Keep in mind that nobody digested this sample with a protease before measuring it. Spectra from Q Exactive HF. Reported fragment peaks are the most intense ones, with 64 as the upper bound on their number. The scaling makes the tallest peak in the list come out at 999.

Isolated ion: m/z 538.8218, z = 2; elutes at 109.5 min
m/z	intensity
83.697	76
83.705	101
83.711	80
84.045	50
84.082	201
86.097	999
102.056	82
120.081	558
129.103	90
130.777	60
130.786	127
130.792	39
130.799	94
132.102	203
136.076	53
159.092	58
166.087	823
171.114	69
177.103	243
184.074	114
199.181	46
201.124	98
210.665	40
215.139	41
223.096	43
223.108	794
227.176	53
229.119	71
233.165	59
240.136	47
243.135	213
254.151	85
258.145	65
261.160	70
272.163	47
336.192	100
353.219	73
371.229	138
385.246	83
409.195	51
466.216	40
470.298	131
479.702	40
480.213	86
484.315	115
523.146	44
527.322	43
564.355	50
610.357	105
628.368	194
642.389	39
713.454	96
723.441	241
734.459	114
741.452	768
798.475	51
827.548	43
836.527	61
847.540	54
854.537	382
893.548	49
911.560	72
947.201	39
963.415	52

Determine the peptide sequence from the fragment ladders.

Neutral mass 1075.629 Da (precursor m/z 538.8218, 2+).

Reading the y ions from the C-terminus, with water plus a proton (19.018) as the start:
y1 166.087: +147.069 = F
y2 223.108: +57.021 = G
y3 336.192: +113.084 = L/I
The whole peptide (MH+) lies 740.44 above the last y ion, matching residues not identified by this step

b ladder, starting at 1.007 for a proton, read from the N-terminus:
b2 258.145: +257.138 = tentatively E + K, or R + T, order unknown
b3 371.229: +113.084 = L/I
b4 470.298: +99.069 = V
b5 527.322: +57.024 = G
b6 628.368: +101.046 = T
b7 741.452: +113.084 = L/I
b8 854.537: +113.085 = L/I
b9 911.560: +57.023 = G
From the final b ion to the full peptide (MH+, water subtracted): 147.07 = F

So far the sequence reads <gap 257.138>LVGTLLGF, with masses in place of the unread parts. Leu and Ile weigh the same, so both are written L.

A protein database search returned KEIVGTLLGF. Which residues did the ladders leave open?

257.138 = KE (calculated 257.138)
Whole peptide: calculated 1075.628 Da, measured 1075.629.

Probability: 0.99
Assignments:
mz,ion
166.087,y1
223.108,y2
336.192,y3
258.145,b2
371.229,b3
470.298,b4
527.322,b5
628.368,b6
741.452,b7
854.537,b8
911.560,b9
240.136,b2-H2O
353.219,b3-H2O
610.357,b6-H2O
723.441,b7-H2O
836.527,b8-H2O
893.548,b9-H2O
713.454,a7
171.114,internal-LG
199.181,internal-LL-CO
215.139,internal-TL
227.176,internal-LL
243.135,internal-EI
254.151,internal-GTL-H2O
272.163,internal-GTL
385.246,internal-GTLL
84.045,immonium E-H2O
84.082,immonium K-NH3
86.097,immonium L/I
102.056,immonium E
120.081,immonium F